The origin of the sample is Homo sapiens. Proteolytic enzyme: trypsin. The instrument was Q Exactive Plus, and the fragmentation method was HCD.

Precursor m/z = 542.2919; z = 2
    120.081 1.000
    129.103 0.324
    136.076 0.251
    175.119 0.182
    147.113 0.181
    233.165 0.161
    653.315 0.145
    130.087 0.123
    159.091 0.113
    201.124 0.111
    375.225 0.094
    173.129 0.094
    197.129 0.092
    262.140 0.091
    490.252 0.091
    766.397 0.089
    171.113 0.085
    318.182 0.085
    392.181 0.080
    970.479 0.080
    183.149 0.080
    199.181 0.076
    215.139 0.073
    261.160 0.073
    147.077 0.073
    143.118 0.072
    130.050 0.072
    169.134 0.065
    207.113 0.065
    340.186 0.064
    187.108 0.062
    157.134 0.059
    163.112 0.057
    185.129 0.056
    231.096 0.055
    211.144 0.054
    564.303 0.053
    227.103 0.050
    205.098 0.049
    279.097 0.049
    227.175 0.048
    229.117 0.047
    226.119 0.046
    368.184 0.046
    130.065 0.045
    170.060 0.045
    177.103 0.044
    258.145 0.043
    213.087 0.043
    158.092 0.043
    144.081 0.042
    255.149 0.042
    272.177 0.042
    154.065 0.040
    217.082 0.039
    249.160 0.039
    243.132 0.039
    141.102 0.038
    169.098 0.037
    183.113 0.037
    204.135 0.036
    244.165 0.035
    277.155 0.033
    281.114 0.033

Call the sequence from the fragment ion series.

A neutral mass of 1082.569 Da follows from the precursor at m/z 542.2919 with charge 2+.

Series: y; read from: C-terminus; start: water plus a proton (19.018):
y1 147.113: +128.095 = K
y2 262.140: +115.027 = D
y3 375.225: +113.085 = L/I
y4 490.252: +115.027 = D
y5 653.315: +163.063 = Y
y6 766.397: +113.082 = L/I
What remains between the final y ion and the whole peptide (MH+)? 317.18 = a gap of unknown composition

b series, read from the N-terminus, starting from a proton (1.007):
b2 171.113: +170.106 = tentatively A + V, or G + L/I, order unknown
b3 318.182: +147.069 = F

From these steps alone: (170.106 Da)FLYDLDK. L = Leu or Ile.

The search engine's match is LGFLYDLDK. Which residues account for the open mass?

170.106 Da is LG, whose residues add up to 170.106.
Its calculated mass is 1082.565 Da, and the precursor gives 1082.569.

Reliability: secure
Interpreted peaks: 120.08 (imm F), 129.10 (y(1)-18), 136.08 (imm Y), 147.11 (y(1)), 233.17 (internal FL-28), 653.32 (y(5)), 130.09 (y(1)-17), 201.12 (internal DL-28), 375.23 (y(3)), 262.14 (y(2)), 490.25 (y(4)), 766.40 (y(6)), 171.11 (b(2)), 318.18 (b(3)), 392.18 (internal LYD), 261.16 (internal FL), 143.12 (a(2)), 205.10 (internal GF), 279.10 (internal YD), 229.12 (internal DL), 177.10 (internal GF-28), 249.16 (internal LY-28), 277.16 (internal LY)